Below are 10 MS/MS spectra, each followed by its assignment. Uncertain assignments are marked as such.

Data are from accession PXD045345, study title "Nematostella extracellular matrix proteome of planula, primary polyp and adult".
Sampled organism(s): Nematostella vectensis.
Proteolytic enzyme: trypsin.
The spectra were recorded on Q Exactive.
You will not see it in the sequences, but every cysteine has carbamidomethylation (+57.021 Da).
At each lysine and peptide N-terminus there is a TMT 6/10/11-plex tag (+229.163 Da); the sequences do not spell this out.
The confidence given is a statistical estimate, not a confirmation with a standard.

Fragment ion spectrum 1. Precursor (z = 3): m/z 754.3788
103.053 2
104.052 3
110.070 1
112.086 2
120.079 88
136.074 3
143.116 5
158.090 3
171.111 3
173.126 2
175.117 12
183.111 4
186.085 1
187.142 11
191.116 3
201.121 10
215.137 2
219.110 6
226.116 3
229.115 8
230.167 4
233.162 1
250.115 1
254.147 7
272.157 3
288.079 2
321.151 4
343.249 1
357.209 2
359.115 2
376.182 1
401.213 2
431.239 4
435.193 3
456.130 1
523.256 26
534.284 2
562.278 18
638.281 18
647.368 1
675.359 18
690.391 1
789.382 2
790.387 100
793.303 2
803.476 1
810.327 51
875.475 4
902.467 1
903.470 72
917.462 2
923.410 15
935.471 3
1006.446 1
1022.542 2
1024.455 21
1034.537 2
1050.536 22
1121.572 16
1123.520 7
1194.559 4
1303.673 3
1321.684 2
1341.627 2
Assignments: M immonium at 104.052, R-NH3 immonium at 112.086, F immonium at 120.079, Y immonium at 136.074, int. AV-CO at 143.116, y1-NH3 at 158.090, int. AV at 171.111, int. VT-CO at 173.126, y1 at 175.117, int. VT-H2O at 183.111, int. AN at 186.085, int. TI-CO at 187.142, int. FA-CO at 191.116, int. VT at 201.121, int. TI at 215.137, int. FA at 219.110, int. ID at 229.115, intact tag at 230.167, int. AVT-H2O at 254.147, int. AVT at 272.157, int. GDD at 288.079, y2-NH3 at 321.151, int. GDDA at 359.115, int. DIF at 376.182, b2 at 431.239, y3-NH3 at 435.193, y4 at 523.256, y5 at 638.281, y7-NH3 at 793.303, y7 at 810.327, y8 at 923.410, y9-H2O at 1006.446, y9 at 1024.455, y10 at 1123.520, y11 at 1194.559, y12 at 1341.627
Likeliest peptide: SNM[+15.9949]IDIFAVTIGDDANYR at M+1 0.99
Mods: oxidation on M3; Bond coverage: 10 of 17; Species: Nematostella vectensis

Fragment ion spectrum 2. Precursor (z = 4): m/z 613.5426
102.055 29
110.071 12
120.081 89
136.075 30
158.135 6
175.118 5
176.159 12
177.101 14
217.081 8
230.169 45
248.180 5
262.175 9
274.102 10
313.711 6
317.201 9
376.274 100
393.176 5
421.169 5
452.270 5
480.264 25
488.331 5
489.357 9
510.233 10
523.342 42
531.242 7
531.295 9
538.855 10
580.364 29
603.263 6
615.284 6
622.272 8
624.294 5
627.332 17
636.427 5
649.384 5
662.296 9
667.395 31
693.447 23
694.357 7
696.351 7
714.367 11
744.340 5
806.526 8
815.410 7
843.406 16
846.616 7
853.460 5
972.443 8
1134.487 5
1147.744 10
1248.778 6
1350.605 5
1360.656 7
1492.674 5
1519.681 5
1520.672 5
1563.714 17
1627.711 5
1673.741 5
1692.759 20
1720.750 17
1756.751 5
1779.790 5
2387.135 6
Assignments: E immonium at 102.055, F immonium at 120.081, Y immonium at 136.075, int. SE at 217.081, intact tag at 230.169, y2(2+) at 262.175, b1 at 317.201, y1 at 376.274, a2 at 452.270, b2 at 480.264, y8(2+) at 510.233, y2 at 523.342, y3 at 580.364, y10-H2O(2+) at 615.284, y10(2+) at 624.294, b3 at 627.332, y4-H2O at 649.384, y4 at 667.395, b4-H2O at 696.351, b4 at 714.367, a5 at 815.410, b5 at 843.406, y9 at 1134.487, y11 at 1360.656, y14-NH3 at 1720.750
Likeliest peptide: SYFSEM[+15.9949]TLLDGGAESGFK + a calcium ion in place of two protons (+37.947 Da) (site open) 0.90
Species: Nematostella vectensis

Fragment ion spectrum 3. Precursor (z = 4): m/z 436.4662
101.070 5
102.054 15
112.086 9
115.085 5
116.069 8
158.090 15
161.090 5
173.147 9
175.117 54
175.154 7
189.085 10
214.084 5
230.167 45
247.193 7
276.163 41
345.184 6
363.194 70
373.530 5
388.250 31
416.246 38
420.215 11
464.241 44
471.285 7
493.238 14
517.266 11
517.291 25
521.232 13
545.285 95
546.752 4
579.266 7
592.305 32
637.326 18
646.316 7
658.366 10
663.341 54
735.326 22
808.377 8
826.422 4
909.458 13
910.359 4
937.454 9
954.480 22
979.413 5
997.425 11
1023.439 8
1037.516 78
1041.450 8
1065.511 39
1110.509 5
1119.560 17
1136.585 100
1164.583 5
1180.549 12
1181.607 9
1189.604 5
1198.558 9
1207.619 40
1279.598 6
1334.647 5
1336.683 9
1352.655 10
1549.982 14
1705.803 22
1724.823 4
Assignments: no ion series assigned
Likeliest peptide: none found

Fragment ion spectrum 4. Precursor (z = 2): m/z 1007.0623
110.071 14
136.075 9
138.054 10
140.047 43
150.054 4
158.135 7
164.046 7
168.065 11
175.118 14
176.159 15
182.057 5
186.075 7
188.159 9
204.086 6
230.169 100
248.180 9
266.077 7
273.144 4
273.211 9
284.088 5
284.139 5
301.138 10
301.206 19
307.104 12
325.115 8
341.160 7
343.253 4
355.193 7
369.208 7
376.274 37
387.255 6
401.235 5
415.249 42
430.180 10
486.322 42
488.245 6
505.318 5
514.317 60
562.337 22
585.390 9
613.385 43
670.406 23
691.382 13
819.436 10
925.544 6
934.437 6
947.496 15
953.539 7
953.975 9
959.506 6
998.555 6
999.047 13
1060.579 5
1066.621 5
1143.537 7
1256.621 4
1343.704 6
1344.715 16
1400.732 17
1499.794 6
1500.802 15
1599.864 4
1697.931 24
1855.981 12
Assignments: intact tag at 230.169, a1 at 273.211, int. PW at 284.139, b1 at 301.206, int. GPW at 341.160, y1 at 376.274, a2 at 387.255, b2 at 415.249, a3 at 486.322, y2 at 505.318, b3 at 514.317, y3 at 562.337, a4 at 585.390, b4 at 613.385, b5 at 670.406, y4 at 691.382, y5 at 819.436, a7 at 925.544, y6 at 947.496, b7 at 953.539, prec-NH3(2+) at 998.555, y7 at 1060.579, b8 at 1066.621, y9 at 1343.704, y10 at 1400.732, y11 at 1499.794
Likeliest peptide: ANVVGPWIQQQ[+0.9840]GEK 0.98
Mods: deamidation on Q11; Bond coverage: 12 of 13

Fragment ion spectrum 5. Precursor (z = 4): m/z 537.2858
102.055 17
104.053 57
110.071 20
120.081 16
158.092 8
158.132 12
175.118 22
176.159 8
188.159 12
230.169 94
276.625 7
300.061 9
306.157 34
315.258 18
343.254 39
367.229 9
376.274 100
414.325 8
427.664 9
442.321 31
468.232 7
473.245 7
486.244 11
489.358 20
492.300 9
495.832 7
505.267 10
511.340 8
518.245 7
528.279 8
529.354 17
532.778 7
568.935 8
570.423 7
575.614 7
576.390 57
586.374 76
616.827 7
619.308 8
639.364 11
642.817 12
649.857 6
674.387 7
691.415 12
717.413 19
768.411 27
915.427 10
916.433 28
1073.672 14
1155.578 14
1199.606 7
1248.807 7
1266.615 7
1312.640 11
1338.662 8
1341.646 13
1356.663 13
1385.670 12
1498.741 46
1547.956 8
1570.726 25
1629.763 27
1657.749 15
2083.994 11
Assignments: M immonium at 104.053, intact tag at 230.169, a1 at 315.258, b1 at 343.254, y1 at 376.274, a2 at 414.325, b2 at 442.321, y2 at 489.358, b3-H2O at 511.340, b3 at 529.354, prec-H2O(4+) at 532.778, y3 at 576.390, b4 at 586.374, y4-NH3 at 674.387, y4 at 691.415, b5 at 717.413, b13 at 1570.726, a14 at 1629.763, b14 at 1657.749
Likeliest peptide: LVSGMTELGQTADSLK with a potassium ion in place of a proton (+37.956 Da); the site is not settled 0.90
Species: Nematostella vectensis

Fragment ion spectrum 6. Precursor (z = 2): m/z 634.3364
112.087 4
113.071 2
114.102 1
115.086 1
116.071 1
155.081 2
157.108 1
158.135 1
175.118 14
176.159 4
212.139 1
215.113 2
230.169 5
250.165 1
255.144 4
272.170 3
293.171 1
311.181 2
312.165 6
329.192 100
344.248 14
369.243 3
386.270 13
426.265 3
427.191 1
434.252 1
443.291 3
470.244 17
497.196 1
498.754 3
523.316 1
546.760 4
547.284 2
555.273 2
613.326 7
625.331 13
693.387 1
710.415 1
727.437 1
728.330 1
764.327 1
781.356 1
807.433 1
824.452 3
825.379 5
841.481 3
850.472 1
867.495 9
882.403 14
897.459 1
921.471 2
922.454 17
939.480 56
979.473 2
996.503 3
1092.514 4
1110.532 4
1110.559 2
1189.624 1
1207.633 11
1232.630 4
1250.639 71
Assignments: R-NH3 immonium at 112.087, int. GP at 155.081, y1-H2O at 157.108, y1 at 175.118, intact tag at 230.169, y2-NH3 at 255.144, y2 at 272.170, y3-H2O at 311.181, y3-NH3 at 312.165, y3 at 329.192, b1 at 386.270, b2-NH3 at 426.265, y4-NH3 at 427.191, b2 at 443.291, b7(2+) at 470.244, int. PP[+15.9949]GND at 497.196, b8(2+) at 498.754, b3-NH3 at 523.316, b9(2+) at 547.284, prec-H2O(2+) at 625.331, b5-NH3 at 693.387, b5 at 710.415, y7 at 728.330, b6-NH3 at 807.433, b6 at 824.452, y8 at 825.379, y9 at 882.403, b7-H2O at 921.471, b7-NH3 at 922.454, b7 at 939.480, b8-NH3 at 979.473, b8 at 996.503
Likeliest peptide: RGPP[+15.9949]GNDGPR 0.75

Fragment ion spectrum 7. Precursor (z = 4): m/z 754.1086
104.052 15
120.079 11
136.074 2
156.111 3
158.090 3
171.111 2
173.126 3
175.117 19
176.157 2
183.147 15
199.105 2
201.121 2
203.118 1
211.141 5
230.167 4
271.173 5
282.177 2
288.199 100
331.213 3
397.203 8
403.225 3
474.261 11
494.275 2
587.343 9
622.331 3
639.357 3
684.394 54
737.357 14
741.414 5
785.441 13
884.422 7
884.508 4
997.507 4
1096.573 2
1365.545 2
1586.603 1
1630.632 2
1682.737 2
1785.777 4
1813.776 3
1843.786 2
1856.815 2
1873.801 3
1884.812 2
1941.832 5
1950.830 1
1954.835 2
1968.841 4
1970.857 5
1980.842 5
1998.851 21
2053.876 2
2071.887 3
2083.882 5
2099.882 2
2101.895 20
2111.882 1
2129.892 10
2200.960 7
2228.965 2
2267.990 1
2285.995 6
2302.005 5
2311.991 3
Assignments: no ion series assigned
Likeliest peptide: unassigned

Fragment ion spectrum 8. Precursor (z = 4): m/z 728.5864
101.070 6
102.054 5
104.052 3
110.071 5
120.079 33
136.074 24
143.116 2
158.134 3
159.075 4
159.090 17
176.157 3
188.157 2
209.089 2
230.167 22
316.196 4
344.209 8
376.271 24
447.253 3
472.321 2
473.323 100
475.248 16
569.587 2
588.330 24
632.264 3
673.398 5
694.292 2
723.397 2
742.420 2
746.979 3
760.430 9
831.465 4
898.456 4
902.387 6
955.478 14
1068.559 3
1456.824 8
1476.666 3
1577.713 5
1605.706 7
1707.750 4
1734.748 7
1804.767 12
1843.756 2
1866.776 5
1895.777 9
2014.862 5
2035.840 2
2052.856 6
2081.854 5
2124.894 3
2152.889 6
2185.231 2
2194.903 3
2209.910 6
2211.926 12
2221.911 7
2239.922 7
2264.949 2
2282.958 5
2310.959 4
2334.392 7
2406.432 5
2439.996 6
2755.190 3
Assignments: Q immonium at 101.070, E immonium at 102.054, M immonium at 104.052, F immonium at 120.079, Y immonium at 136.074, int. AS at 159.075, W immonium at 159.090, intact tag at 230.167, b1 at 344.209, y1 at 376.271, a2 at 447.253, y2 at 473.323, b2 at 475.248, b3 at 588.330, y4 at 673.398, y5-H2O at 742.420, y5 at 760.430, y6 at 831.465, b5 at 898.456, b6 at 955.478, b7 at 1068.559, a11 at 1577.713, b11 at 1605.706, b12 at 1734.748, y13 at 1843.756
Likeliest peptide: NMLYFGIQNQEECWASAEPK plus a calcium ion in place of two protons (+37.947 Da), site not determined 0.90
Species: Nematostella vectensis

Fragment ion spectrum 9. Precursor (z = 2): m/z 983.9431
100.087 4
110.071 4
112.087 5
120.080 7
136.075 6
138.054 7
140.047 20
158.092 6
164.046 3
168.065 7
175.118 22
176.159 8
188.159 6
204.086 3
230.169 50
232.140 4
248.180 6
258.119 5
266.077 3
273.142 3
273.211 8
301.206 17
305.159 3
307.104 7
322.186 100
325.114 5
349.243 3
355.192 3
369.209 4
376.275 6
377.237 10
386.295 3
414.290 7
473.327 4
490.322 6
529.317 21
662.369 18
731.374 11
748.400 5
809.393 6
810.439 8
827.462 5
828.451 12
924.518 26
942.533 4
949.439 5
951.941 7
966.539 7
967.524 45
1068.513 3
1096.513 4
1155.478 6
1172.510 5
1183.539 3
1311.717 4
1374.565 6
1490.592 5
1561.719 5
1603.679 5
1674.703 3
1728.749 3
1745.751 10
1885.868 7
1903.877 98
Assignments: R-NH3 immonium at 112.087, F immonium at 120.080, Y immonium at 136.075, y1-NH3 at 158.092, y1 at 175.118, intact tag at 230.169, y2 at 232.140, a1 at 273.211, b1 at 301.206, a2 at 386.295, b2 at 414.290, b3 at 529.317, b5 at 731.374, b6 at 949.439, prec-CH4SO(2+) at 951.941, a7 at 1068.513, b7 at 1096.513, y9-CH4SO at 1172.510, b8 at 1183.539, y11-CH4SO at 1374.565
Likeliest peptide: ALDSDW[+31.9898]FSQNYM[+15.9949]GR 0.90
Mods: dioxidation on W6 and oxidation on M12; Bond coverage: 9 of 13

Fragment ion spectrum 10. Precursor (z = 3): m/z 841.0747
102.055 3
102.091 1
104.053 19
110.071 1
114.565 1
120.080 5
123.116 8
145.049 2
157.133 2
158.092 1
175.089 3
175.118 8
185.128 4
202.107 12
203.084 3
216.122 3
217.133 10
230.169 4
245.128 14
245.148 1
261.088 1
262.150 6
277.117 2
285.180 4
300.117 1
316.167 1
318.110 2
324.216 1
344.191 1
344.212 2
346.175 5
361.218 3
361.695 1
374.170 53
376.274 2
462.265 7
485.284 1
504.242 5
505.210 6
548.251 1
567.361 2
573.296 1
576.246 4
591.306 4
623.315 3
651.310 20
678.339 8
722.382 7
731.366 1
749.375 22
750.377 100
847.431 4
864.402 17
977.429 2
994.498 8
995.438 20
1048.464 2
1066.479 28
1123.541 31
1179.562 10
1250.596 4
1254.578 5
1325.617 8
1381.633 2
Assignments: E immonium at 102.055, M immonium at 104.053, F immonium at 120.080, int. AI-CO at 157.133, y1-NH3 at 158.092, int. AM-CO at 175.089, y1 at 175.118, int. AI at 185.128, int. AM at 203.084, int. PF-CO at 217.133, intact tag at 230.169, int. PF at 245.128, y2 at 262.150, int. FE at 277.117, int. IAM at 316.167, int. AMD at 318.110, y3-NH3 at 344.191, b1 at 344.212, y3 at 361.218, int. PFE at 374.170, y4 at 462.265, b2 at 504.242, y5-H2O at 573.296, y5 at 591.306, a3 at 623.315, b3 at 651.310, y6 at 678.339, a4 at 722.382, y7-H2O at 731.366, y7 at 749.375, b4 at 750.377, b5 at 847.431, y8 at 864.402, y9-H2O at 977.429, b6 at 994.498, y9 at 995.438, y10-H2O at 1048.464, y10 at 1066.479, b7 at 1123.541, y11 at 1179.562, y12 at 1250.596
Likeliest peptide: NCFVPFEM[+15.9949]AIAMDASETVSR at M+1 0.90
Mods: oxidation on M8; Bond coverage: 19 of 19; Species: Nematostella vectensis